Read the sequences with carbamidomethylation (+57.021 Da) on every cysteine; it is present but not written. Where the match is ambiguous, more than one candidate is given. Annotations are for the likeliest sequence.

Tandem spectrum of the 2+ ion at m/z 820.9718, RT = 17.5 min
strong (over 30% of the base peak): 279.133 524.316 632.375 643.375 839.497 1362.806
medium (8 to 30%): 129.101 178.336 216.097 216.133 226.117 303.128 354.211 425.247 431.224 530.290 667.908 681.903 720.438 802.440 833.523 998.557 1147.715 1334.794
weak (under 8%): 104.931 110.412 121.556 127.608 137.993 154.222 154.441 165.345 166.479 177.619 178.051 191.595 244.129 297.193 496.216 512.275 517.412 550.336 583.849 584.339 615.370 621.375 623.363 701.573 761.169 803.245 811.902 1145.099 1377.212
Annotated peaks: y2 +PY 279.13, y7 802.44, y9 +PV 998.56, b2 +SQ 216.10, b3 +S 303.13, b4 +K 431.22, b5 +V 530.29, b6 +L 643.38, b8 +PV 839.50, b12(2+) 632.38, b13 +V 1362.81, b13(2+) 681.90, b5-18 512.28, b12-18(2+) 623.36, internal SK 216.13, internal PQ 226.12, internal PQK 354.21, internal PQKA 425.25, internal PQKAV 524.32, internal PVPQK 550.34
Suggested sequence: SQSKVLPVPQKAVPY, confident
Molecular formula: C76H125N19O21
Calculated monoisotopic mass: 1639.9297 Da
Error: -0.4 ppm
Matched intensity: 70%
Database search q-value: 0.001
From protein: Beta-casein (CSN2, P02666)
Protein positions: 181-195
Observed mass: 1639.929 Da

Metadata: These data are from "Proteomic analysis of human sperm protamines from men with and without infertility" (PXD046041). The sample was taken from Homo sapiens. Hypotonic sperm lysis, reduction/alkylation, HCl acid extraction and TCA precipitation of protamines; SDS-PAGE protamine 1/2 bands digested with trypsin, chymotrypsin or elastase; nanoLC C18 30 min gradient, Orbitrap Fusion Lumos data-dependent MS/MS. enzyme=chymotrypsin. Mass spectrometer: Orbitrap Fusion Lumos.